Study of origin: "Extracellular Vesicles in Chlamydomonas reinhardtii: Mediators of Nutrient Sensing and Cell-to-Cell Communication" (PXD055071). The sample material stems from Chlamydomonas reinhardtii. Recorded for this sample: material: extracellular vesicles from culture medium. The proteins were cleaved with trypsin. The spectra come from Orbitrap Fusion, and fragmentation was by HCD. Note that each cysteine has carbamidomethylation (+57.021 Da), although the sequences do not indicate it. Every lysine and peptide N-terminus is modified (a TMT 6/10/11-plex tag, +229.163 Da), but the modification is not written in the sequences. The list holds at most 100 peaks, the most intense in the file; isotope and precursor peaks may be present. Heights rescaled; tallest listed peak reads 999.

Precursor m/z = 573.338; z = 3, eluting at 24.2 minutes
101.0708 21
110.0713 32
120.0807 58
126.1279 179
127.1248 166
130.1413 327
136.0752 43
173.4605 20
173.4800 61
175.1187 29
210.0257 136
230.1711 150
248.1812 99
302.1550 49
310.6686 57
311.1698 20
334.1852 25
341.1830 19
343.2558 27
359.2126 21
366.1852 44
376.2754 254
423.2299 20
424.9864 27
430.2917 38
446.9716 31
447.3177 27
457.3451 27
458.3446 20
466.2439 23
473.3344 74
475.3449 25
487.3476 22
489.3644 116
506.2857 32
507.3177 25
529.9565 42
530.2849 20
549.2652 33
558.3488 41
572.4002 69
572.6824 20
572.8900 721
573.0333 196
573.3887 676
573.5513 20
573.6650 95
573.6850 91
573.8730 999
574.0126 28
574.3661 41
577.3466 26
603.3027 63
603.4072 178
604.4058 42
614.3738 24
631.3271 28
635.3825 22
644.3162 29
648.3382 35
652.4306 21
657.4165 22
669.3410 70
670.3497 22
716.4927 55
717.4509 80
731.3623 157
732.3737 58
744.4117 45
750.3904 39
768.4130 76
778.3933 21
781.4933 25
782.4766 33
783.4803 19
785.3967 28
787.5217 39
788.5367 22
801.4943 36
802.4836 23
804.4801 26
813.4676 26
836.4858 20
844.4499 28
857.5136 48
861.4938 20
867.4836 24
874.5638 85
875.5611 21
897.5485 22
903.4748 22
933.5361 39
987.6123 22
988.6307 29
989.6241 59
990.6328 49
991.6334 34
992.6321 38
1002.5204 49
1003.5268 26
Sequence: EPM[Oxidation]QLSAINIK
Match probability: 0.99
Runners-up: none found
PTMs: oxidation on M3; Formula: C70[13C]8H134N16[15N]2O22S; From protein: Uncharacterized protein (CHLRE_02g103300v5, A0A2K3E2F5); Residues: 497-507
Fragment ions: 101.0708 (immonium Q), 126.1279 (reporter ion), 127.1248 (reporter ion), 130.1413 (reporter ion), 230.1711 (intact tag), 359.2126 (b1), 376.2754 (y1), 489.3644 (y2), 558.3488 (y8^2), 603.3027 (b3), 603.4072 (y3), 604.4058 (y3+i), 644.3162 (internal PM[Oxidation]QLSA), 716.4927 (y4), 731.3623 (b4), 787.5217 (y5), 844.4499 (b5), 867.4836 (b6-CH4SO), 874.5638 (y6), 875.5611 (y6+i), 1002.5204 (b7), 1003.5268 (b7+i)